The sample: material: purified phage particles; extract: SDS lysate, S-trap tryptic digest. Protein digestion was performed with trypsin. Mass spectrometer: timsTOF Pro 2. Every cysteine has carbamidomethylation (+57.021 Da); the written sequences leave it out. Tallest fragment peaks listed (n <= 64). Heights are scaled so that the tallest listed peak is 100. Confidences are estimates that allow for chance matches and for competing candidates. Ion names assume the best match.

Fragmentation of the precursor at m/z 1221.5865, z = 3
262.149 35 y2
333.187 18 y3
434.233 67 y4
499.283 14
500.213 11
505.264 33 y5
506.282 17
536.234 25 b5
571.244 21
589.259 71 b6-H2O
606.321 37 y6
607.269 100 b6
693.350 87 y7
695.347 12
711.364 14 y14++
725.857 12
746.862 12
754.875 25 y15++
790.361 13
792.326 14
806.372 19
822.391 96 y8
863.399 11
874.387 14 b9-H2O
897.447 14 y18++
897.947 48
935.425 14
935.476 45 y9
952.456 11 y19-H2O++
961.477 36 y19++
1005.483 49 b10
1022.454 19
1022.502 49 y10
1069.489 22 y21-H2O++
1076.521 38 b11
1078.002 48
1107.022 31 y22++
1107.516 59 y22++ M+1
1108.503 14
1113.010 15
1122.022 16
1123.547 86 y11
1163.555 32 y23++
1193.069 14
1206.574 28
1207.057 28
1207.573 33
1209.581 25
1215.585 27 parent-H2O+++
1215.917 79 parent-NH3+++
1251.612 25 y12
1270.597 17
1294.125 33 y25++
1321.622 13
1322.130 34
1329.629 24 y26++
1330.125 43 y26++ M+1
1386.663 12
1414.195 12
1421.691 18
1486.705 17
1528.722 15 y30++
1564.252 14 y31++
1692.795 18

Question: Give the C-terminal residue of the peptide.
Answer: Arginine [R].

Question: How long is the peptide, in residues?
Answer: Residues: 36.

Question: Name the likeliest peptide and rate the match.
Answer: ETFGTAPTSLAFNLGSM(+15.99)QGDLSGLQTSLESTATASR (confidence 99%)

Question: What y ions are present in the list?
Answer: y2, y3, y4, y5, y6, y7, y8, y9, y10, y11, y12, y14, y15, y18, y19, y22, y23, y25, y26, y30 and y31.

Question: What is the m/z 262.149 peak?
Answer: The ion y2 accounts for m/z 262.149: the last 2 residues (SR), charge 1+.